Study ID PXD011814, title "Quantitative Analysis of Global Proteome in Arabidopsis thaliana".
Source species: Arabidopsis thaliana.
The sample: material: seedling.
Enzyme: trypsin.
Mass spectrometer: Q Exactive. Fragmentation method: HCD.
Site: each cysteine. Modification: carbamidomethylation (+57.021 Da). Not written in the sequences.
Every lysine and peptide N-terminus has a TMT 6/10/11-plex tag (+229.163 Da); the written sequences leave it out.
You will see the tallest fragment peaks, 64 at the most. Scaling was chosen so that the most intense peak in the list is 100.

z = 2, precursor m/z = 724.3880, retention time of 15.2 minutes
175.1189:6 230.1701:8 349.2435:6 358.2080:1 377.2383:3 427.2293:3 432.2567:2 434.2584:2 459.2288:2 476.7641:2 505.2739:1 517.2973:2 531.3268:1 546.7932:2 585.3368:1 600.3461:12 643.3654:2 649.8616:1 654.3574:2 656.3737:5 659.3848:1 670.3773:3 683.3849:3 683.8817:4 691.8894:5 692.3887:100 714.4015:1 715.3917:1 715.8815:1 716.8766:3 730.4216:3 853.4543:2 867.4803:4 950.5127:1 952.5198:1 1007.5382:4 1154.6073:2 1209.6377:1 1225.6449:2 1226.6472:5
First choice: FGM[Oxidation]HAQVGTVR, firm, 99%
Modified residues: oxidation on M3; Formula: C60[13C]4H103N18[15N]O17S; Monoisotopic mass: 1446.7605 Da; Mass error: +0.7 ppm; Intensity explained: 71%; Observed mass: 1446.761 Da
Marked peaks: 175.12 y1 | 230.17 intact tag | 349.24 a1 | 358.21 y3-NH3 | 377.24 b1 | 432.26 y4 | 434.26 b2 | 459.23 b6 2+ | 517.30 b3-CH4SO | 531.33 y5 | 654.36 b4-CH4SO | 659.38 y6 | 692.39 prec-CH4SO 2+ | 715.88 prec-NH3 2+ | 730.42 y7 | 853.45 b6-CH4SO | 867.48 y8 | 950.51 y9-CH4SO | 952.52 b7-CH4SO | 1007.54 y10-CH4SO